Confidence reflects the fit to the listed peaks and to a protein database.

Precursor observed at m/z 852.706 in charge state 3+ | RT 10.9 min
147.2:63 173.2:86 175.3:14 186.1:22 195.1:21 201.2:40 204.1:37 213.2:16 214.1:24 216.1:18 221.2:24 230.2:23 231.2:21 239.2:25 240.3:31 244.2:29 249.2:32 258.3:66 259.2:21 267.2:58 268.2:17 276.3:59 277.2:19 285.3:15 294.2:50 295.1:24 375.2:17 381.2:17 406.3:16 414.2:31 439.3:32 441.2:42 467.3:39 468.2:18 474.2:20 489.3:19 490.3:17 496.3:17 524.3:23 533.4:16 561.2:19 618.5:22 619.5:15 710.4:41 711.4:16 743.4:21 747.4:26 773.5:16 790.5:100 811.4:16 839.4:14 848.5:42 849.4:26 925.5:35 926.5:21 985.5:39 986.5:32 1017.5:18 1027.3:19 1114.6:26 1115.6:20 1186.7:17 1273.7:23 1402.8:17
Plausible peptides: {"SIEHGGETNTEESAEHTEENVEK": "99%"}
Modified residues: none
Chemical formula: C102H158N30O47
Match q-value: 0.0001
Protein: SH3 domain-binding glutamic acid-rich protein homolog isoform X1 (551916, A0A7M7TFY2)
Taxon: Apis mellifera
Labelled peaks: 147.2 y(1); 173.2 a(2); 201.2 b(2); 258.3 y(2)-18; 276.3 y(2); 375.2 y(3); 406.3 b(8)^2+; 439.3 a(4); 467.3 b(4); 489.3 y(4); 524.3 b(5); 618.5 y(5); 710.4 b(7); 711.4 b(7) M+1; 743.4 y(20)^3+; 747.4 y(6); 811.4 b(8); 848.5 y(7); 849.4 y(7) M+1; 925.5 b(9); 926.5 b(9) M+1; 985.5 y(8); 1114.6 y(9); 1115.6 y(9) M+1

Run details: The biological source of the sample is Apis mellifera. The peptides result from digestion with trypsin. Fragmentation was carried out by HCD, with Orbitrap Exploris 240 as the instrument. Low-resolution MS/MS; allow 0.5 m/z on fragment masses.